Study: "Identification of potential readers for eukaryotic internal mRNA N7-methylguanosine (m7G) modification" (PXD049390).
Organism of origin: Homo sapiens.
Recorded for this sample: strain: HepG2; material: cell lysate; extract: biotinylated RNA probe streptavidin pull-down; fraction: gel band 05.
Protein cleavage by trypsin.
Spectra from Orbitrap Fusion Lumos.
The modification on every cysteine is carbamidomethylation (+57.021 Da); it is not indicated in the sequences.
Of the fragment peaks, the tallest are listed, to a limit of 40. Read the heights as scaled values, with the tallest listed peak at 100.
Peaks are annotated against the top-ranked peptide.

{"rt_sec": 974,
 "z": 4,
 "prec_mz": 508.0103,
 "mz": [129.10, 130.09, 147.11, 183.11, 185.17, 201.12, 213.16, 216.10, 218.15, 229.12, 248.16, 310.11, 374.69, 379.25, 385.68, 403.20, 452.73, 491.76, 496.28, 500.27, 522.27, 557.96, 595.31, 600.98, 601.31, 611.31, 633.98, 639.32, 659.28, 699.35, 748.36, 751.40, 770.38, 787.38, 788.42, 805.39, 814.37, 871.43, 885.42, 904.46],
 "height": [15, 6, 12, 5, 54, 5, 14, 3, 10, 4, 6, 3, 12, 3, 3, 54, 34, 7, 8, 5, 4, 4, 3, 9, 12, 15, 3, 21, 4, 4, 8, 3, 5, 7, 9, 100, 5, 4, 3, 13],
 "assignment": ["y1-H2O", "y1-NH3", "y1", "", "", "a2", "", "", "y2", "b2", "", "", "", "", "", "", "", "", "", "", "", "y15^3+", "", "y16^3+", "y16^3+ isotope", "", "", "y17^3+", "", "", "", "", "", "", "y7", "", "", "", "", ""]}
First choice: LDELRGQDEGKAQELEAK, probability 0.90
Modified residues: none
Calculated monoisotopic mass: 2028.0124 Da
Precursor error: -0.1 ppm
Protein match: Surfeit locus protein 6 (SURF6, O75683)
Protein positions: 250-267
Residues the ladder does not order: L4-K11, A12-E16